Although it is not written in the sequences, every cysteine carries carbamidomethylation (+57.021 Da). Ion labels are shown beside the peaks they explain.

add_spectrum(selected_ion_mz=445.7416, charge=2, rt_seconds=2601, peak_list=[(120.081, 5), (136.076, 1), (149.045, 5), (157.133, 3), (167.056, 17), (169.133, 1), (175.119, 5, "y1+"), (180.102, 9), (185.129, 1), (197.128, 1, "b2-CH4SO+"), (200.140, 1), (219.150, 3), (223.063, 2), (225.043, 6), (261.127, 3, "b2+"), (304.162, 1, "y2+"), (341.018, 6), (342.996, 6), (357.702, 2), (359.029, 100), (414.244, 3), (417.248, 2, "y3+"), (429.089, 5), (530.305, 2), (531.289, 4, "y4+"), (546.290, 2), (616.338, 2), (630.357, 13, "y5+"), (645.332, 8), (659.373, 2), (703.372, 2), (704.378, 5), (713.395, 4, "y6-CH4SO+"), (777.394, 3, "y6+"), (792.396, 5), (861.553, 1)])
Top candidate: IM[+15.9949]VNIER
How sure: 90%
Other candidates: n/a
Modifications: oxidation on M2; Elemental formula: C37H67N11O12S; Theoretical neutral mass: 889.4691 Da; Error: -0.6 ppm; Intensity explained: 15%; Bond coverage: 6 of 6; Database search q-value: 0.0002; Taxon: Drosophila melanogaster; Neutral mass: 889.469 Da; Order not shown by the fragments: none

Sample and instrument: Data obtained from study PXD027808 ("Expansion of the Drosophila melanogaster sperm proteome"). Sample species: Drosophila melanogaster. Experimental condition: strain: w1118; material: sperm from seminal vesicles; time: 7 days old; medium: cornmeal medium. Enzyme: trypsin. The mass spectrometer was Q Exactive.